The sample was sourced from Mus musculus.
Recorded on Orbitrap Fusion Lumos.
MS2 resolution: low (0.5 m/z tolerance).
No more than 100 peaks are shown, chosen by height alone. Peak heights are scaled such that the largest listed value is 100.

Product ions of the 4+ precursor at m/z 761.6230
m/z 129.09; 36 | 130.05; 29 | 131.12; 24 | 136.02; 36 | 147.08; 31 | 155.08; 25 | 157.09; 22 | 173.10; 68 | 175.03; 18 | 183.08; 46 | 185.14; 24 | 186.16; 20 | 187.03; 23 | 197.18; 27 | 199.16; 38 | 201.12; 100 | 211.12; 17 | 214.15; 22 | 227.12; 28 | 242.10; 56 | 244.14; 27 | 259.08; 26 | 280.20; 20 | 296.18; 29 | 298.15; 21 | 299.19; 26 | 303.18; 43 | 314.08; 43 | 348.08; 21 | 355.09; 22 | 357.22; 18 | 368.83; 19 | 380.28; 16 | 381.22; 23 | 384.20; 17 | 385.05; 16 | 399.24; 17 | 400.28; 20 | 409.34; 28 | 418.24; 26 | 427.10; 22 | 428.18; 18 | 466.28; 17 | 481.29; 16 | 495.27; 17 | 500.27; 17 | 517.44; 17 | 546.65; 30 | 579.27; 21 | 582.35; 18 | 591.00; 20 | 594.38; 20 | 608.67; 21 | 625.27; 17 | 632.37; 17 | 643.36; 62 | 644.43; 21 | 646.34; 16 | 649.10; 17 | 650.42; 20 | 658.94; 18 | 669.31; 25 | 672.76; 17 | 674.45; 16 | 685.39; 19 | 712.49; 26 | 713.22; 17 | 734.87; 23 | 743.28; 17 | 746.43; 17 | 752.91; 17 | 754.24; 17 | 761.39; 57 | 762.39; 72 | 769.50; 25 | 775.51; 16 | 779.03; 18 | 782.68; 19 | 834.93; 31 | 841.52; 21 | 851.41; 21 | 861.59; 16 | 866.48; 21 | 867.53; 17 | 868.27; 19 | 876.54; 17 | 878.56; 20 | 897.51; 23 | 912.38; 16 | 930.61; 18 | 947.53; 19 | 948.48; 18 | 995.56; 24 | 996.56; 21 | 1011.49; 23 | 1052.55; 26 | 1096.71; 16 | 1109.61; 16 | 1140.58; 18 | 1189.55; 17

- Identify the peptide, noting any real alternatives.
  EALLQLSSPLHFVNTHFNGAGS[+79.9663]PQDGVK (almost certain, 99%)

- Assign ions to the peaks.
  b2 at 201.12 | a2 at 173.10 | y6 at 643.36 | b2-18 at 183.08 | b3 at 314.08 | y3 at 303.18 | y1-18 at 129.09 | y1 at 147.08 | b3-18 at 296.18 | b10 at 1052.55 | y4 at 418.24 | y10-98 at 897.51 | y11-98 at 1011.49 | y6+i at 644.43 | y6-18 at 625.27 | a4 at 399.24 | b11 at 1189.55 | b14^2 at 775.51

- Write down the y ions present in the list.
  y1, y3, y4 and y6.